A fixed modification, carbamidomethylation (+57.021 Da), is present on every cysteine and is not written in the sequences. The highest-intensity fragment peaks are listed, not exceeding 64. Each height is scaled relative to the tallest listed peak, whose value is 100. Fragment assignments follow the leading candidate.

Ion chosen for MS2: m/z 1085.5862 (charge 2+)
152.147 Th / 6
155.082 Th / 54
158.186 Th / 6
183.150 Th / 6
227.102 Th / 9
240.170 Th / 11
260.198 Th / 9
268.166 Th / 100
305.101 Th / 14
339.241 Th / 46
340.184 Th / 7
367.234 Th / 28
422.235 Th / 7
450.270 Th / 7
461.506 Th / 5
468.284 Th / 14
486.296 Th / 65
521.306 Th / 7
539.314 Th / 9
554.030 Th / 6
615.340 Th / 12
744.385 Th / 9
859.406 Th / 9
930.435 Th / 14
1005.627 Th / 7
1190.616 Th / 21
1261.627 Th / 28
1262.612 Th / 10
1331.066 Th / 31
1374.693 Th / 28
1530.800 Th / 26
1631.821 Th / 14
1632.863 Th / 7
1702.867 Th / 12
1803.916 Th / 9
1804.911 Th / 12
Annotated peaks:
260.20,y2 +LK
486.30,y4 +PE
615.34,y5 +E
744.39,y6 +E
859.41,y7 +D
930.44,y8 +A
1190.62,y10 +FL
1261.63,y11 +A
1374.69,y12 +L
1530.80,y14 +GV
1631.82,y15 +T
1702.87,y16 +A
1803.92,y17 +T
155.08,b2 +PG
268.17,b3 +L
367.23,b4 +V
468.28,b5 +T
539.31,b6 +A
450.27,b5-H2O
521.31,b6-H2O
240.17,a3
339.24,a4
227.10,int EP
340.18,int PEL
1804.91,y17 13C
Candidate sequences: {"PGLVTATGVLAFLADEEPELK": "very strong"}
PTMs: none
Chemical formula: C99H160N22O32
Calculated mass: 2169.1569 Da
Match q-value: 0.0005
Species: Sordaria macrospora
Observed mass: 2169.158 Da

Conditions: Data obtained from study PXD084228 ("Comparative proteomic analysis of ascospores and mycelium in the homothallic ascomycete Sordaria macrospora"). The sample was obtained from Sordaria macrospora. Experimental condition: genotype: wild type; medium: SWG medium. Cleaved with trypsin. Peptides were fragmented with HCD and the spectra were recorded on Q Exactive HF.